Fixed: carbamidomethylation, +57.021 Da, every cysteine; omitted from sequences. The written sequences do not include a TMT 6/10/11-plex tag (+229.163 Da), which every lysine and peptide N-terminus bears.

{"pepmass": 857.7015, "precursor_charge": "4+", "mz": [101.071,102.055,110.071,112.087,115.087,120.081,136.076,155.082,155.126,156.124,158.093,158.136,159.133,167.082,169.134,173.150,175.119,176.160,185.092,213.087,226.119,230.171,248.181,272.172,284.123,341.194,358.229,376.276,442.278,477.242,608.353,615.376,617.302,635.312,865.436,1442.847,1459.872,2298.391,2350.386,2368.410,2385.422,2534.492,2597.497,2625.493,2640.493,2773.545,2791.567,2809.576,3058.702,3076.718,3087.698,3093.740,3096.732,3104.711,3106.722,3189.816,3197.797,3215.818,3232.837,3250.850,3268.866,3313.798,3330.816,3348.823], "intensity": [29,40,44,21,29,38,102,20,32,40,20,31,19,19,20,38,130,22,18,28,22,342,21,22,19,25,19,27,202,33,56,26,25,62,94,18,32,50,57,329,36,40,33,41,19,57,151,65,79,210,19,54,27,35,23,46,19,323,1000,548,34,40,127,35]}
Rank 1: QTRPVQPVAPRPEALAKS[Phospho]PCPS[Phospho]PGIR [0.90]
Modifications: phosphorylation on S18 and phosphorylation on S22; Elemental formula: C138[13C]8H247N41[15N]2O45P2S; Calculated monoisotopic mass: 3426.7766 Da; Error: +0.1 ppm; Explained intensity: 20%; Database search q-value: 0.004; Protein match: Guanine nucleotide exchange factor DBS (MCF2L, O15068); Species: Homo sapiens; Order not fixed by the main ion series: T2-R3, P4-R11, P12-K17, S18-S22, P23-I25
Ions assigned:
mz,ion
101.071,immonium Q
102.055,immonium E
112.087,immonium R-NH3
158.093,y1-NH3
175.119,y1
230.171,tag ion
358.229,b1
442.278,y4
608.353,y6-H3PO4
615.376,b3
865.436,y8-H3PO4
1442.847,b11-NH3
1459.872,b11
2298.391,b17

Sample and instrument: The sample analysed here came from Homo sapiens. Conditions of this sample: strain: iPSC line with NKX2-1 GFP and SFTPC tdTomato reporters; material: iPSC-derived alveolar epithelial type 2 cells; genotype: doxycycline-inducible KRAS G12D in AAVS1; extract: phosphopeptide enrichment; tmt mix: doxycycline vs vehicle. The digest was prepared with trypsin. Instrument for these spectra: Q Exactive HF-X. Where isotope peaks gave a fragment's charge, it was converted to its singly charged m/z.